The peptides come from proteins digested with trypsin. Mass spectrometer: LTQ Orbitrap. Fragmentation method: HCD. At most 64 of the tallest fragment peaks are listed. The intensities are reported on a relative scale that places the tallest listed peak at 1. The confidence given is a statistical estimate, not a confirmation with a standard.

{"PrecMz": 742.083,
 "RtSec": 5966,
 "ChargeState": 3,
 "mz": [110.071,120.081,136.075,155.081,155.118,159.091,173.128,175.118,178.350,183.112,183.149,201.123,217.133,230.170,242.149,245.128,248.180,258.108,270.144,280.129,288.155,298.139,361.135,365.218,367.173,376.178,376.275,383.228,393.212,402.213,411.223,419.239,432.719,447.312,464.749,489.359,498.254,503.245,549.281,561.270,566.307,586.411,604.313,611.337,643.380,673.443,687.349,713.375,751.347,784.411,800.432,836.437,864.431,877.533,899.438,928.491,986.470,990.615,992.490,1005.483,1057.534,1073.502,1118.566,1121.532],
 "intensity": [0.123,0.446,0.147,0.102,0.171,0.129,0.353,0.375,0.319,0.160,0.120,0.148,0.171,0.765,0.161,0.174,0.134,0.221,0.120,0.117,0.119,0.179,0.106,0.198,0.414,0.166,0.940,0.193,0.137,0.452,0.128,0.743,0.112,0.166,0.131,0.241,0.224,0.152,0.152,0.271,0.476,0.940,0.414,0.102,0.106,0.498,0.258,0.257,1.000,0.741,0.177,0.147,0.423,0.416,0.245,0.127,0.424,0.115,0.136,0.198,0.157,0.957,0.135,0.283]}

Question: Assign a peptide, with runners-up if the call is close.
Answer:
- [TMT6plex]-TGSEM[Oxidation]LQELLGFSPLK[TMT6plex] [99%]

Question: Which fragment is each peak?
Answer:
376.275,y1
489.359,y2
586.411,y3
673.443,y4
877.533,y6
990.615,y7
604.313,b4
751.347,b5
864.431,b6
992.490,b7
1121.532,b8
687.349,b5-CH4SO
800.432,b6-CH4SO
928.491,b7-CH4SO
1057.534,b8-CH4SO
836.437,a6
120.081,immonium F
230.170,intact tag

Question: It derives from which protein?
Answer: Nucleolar protein 9 (NOP9, Q86U38, Homo sapiens), residues 105 to 120; the same sequence is also encoded elsewhere (other genes: 1).

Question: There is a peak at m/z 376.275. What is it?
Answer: The peak at m/z 376.275 is y1: the last residue (K), charge 1+.

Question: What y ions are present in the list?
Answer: y1, y2, y3, y4, y6 and y7.

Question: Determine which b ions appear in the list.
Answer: b4, b5, b6, b7 and b8.